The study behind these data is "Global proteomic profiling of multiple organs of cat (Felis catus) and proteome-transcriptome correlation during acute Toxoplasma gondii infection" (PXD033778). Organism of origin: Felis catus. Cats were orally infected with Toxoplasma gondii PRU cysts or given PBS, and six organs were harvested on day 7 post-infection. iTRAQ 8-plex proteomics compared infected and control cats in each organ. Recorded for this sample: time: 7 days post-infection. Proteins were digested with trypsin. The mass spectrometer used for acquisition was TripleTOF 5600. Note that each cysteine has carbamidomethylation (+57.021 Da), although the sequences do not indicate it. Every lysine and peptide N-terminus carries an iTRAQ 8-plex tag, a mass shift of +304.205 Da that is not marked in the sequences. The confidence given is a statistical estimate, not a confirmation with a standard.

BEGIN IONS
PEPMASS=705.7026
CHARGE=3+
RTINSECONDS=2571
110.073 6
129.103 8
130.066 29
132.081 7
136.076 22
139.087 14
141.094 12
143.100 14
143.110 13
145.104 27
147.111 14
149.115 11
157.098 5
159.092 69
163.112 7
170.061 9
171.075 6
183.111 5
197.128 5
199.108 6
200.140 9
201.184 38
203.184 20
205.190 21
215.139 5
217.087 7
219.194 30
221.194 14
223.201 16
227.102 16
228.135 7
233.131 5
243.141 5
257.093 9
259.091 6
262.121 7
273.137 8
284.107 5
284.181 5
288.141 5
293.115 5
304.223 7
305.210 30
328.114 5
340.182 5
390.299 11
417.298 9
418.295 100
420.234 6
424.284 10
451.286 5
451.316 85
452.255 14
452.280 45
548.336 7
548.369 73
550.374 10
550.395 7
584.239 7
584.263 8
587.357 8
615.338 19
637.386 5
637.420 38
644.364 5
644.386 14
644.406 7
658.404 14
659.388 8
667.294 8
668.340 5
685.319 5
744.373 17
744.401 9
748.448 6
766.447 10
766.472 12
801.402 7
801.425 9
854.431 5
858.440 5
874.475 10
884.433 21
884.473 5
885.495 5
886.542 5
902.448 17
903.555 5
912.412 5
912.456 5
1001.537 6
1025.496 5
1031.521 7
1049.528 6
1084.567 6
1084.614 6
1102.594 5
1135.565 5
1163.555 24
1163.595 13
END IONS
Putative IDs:
#1 FYEGTFNWESVK: secure
Mods: only the fixed ones
Calculated mass: 2114.0934 Da
Mass error: -3.5 ppm
Matched intensity: 34%
Cleavages seen: 11 of 11
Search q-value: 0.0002
Protein match: Rho GTPase activating protein 18 (ARHGAP18, A0ABI7X1V1)
Location: 548-559
Measured neutral mass: 2114.086 Da
Peak assignments: [(451.316, "y1"), (550.395, "y2"), (637.420, "y3"), (766.472, "y4"), (452.280, "b1"), (615.338, "b2"), (744.373, "b3"), (801.402, "b4"), (902.448, "b5"), (1049.528, "b6"), (1163.555, "b7"), (748.448, "y4-H2O"), (884.433, "b5-H2O"), (1031.521, "b6-H2O"), (424.284, "a1"), (587.357, "a2"), (1135.565, "a7"), (136.076, "Y immonium"), (159.092, "W immonium"), (305.210, "intact tag")]